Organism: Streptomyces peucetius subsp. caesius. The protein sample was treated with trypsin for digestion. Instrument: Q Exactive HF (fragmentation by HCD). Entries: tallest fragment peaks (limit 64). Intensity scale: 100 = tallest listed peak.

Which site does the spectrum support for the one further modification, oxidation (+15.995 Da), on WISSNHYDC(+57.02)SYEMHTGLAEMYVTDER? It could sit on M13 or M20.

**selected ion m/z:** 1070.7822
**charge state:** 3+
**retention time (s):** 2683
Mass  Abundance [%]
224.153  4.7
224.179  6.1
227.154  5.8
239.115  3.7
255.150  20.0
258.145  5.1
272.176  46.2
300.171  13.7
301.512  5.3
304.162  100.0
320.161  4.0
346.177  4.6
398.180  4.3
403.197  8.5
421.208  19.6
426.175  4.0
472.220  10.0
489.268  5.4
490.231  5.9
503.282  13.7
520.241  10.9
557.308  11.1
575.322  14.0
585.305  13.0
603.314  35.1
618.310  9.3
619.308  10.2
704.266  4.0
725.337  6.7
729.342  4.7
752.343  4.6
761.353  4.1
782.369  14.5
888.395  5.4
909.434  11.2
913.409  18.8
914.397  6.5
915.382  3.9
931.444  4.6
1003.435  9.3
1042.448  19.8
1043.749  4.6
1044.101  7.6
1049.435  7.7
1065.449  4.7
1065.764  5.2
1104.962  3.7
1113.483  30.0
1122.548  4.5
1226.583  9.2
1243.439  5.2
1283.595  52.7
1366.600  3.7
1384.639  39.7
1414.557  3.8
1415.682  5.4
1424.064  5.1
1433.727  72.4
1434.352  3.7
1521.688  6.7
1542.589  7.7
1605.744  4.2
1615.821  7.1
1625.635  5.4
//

The modification must be on M13, not on M20, to fit y9 at 1113.483, y11 at 1283.595 and y12 at 1384.639. It sits on M13: WISSNHYDC(+57.02)SYEM(+15.99)HTGLAEMYVTDER.

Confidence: firm, 99%
Peak identities: 304.162 = y2 +ER | 520.241 = y4 +TD | 619.308 = y5 +V | 782.369 = y6 +Y | 913.409 = y7 +M | 1042.448 = y8 +E | 1113.483 = y9 +A | 1226.583 = y10 +L | 1283.595 = y11 +G | 1384.639 = y12 +T | 1521.688 = y13 +H | 761.353 = y13^2 | 300.171 = b2 +WI | 725.337 = b6 | 888.395 = b7 +Y | 1003.435 = b8 +D | 1542.589 = b12 | 1049.435 = b17^2 | 752.343 = y13-18^2 | 1625.635 = b13-64 | 272.176 = a2 | 239.115 = int HT | 426.175 = int SSNH